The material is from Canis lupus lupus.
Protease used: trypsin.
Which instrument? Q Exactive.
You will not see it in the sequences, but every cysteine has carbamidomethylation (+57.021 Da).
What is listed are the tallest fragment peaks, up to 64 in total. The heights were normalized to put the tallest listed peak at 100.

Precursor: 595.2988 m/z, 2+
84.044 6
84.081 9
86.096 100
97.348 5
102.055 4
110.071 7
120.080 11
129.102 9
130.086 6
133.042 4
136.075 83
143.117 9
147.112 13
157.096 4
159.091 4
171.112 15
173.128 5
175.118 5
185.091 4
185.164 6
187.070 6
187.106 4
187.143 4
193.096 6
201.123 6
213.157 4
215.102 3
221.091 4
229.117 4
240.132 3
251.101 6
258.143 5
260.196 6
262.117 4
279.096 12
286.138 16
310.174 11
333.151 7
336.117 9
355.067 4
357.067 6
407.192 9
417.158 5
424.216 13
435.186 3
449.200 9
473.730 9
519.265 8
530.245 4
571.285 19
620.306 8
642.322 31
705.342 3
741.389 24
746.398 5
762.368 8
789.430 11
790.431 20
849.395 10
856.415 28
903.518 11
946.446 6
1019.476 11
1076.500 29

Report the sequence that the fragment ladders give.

In neutral form, the 2+ precursor at m/z 595.2988 has a mass of 1188.583 Da.

From the C-terminus, the y series, with water plus one proton (19.018) as its origin:
y1 147.112: +128.094 = K
y2 310.174: +163.062 = Y
y3 424.216: +114.042 = N
y4 571.285: +147.069 = F
y5 642.322: +71.037 = A
y6 741.389: +99.067 = V
y7 856.415: +115.026 = D
y8 1019.476: +163.061 = Y
y9 1076.500: +57.024 = G
From the last y ion to the intact peptide (MH+): 113.09 = L/I

b ions, from the N-terminus, starting at a proton (1.007):
b2 171.112: +170.105 = a gap (could be A + V, or G + L/I, in either order)
b4 449.200: +278.088 = a gap (could be D + Y, or M + M(+15.99), in either order)

It matches LGYDVAFNYK, which is 1188.582 Da by calculation. Caveat: nothing in these steps tells L from I.

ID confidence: very high, 99%
Fragment assignments: 147.112 y(1); 310.174 y(2); 424.216 y(3); 571.285 y(4); 642.322 y(5); 741.389 y(6); 856.415 y(7); 1019.476 y(8); 1076.500 y(9); 171.112 b(2); 449.200 b(4); 129.102 y(1)-H2O; 130.086 y(1)-NH3; 407.192 y(3)-NH3; 530.245 y(9)-NH3²⁺; 143.117 a(2); 187.106 internal-DV-CO; 193.096 internal-GY-CO; 215.102 internal-DV; 221.091 internal-GY; 251.101 internal-YD-CO; 262.117 internal-FN; 279.096 internal-YD; 286.138 internal-DVA; 333.151 internal-AFN; 336.117 internal-GYD; 435.186 internal-GYDV; 84.081 immonium K-NH3; 86.096 immonium L/I; 120.080 immonium F; 136.075 immonium Y
Another precursor seems to contribute: EDPSGWWTGR (2+, m/z 595.77): 175.118 y(1); 519.265 y(4); 705.342 y(5); 762.368 y(6); 849.395 y(7); 946.446 y(8)